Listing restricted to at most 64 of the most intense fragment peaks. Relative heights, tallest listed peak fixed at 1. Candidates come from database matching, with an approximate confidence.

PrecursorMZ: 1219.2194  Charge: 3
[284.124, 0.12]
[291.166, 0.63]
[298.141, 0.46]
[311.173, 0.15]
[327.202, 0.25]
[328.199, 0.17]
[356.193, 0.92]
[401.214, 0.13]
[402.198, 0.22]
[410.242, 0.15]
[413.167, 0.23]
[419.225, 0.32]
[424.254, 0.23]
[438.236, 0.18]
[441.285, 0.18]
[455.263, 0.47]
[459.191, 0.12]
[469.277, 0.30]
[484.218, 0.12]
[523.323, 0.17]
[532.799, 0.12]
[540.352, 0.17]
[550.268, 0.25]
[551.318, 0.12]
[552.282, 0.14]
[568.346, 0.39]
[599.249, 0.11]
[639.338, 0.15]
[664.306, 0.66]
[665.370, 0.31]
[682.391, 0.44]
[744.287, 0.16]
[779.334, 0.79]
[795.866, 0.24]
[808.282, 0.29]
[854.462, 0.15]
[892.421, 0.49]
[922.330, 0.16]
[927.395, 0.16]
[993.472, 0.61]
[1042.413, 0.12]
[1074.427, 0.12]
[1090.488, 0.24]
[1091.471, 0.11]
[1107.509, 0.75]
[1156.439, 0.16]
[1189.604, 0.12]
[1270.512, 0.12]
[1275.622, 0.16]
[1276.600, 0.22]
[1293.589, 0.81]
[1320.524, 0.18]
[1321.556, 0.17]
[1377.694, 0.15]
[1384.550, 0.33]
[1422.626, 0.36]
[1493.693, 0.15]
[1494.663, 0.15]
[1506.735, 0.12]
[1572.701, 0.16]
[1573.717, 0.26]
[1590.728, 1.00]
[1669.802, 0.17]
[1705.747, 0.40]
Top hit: IGGQIVNPDVM(ox)M(ox)SDFSGGIDPAEWNTLDNMQSGK
Estimated confidence: high, 99%
Modified residues: oxidation on M11 and oxidation on M12
Elemental formula: C154H239N41O56S3
Matched intensity: 75%
Bonds covered: 16 of 33
Protein match: Reelin (DPMN_131701, A0A9D4FR46)
Residues whose order the peaks leave open: I1-Q4, P8-I19, P21-A22, S32-K34
Interpreted peaks: y_3 +SGK at 291.166, y_4 +Q at 419.225, y_5 +M at 550.268, y_6 +N at 664.306, y_7 +D at 779.334, y_8 +L at 892.421, y_9 +T at 993.472, y_10 +N at 1107.509, y_11 +W at 1293.589, y_12 +E at 1422.626, y_14 +PA at 1590.728, y_14²⁺ at 795.866, y_15 +D at 1705.747, b_4 at 356.193, b_5 +I at 469.277, b_6 +V at 568.346, b_7 +N at 682.391, y_4-H2O at 401.214, y_4-NH3 at 402.198, y_10-NH3 at 1090.488, y_14-H2O at 1572.701, y_14-NH3 at 1573.717, b_6-NH3 at 551.318, b_7-NH3 at 665.370, a_4 at 328.199, a_5 at 441.285, a_6 at 540.352, DPA internal at 284.124, PAE internal at 298.141, VNP internal at 311.173, IVN internal at 327.202, DPAE internal at 413.167, IVNP internal at 424.254, QIVN internal at 455.263, PDVM(ox) internal at 459.191, PAEW internal at 484.218

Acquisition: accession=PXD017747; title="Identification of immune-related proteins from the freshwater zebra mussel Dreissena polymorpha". The sample comes from Dreissena polymorpha. Digest: trypsin. Instrument = Q Exactive HF.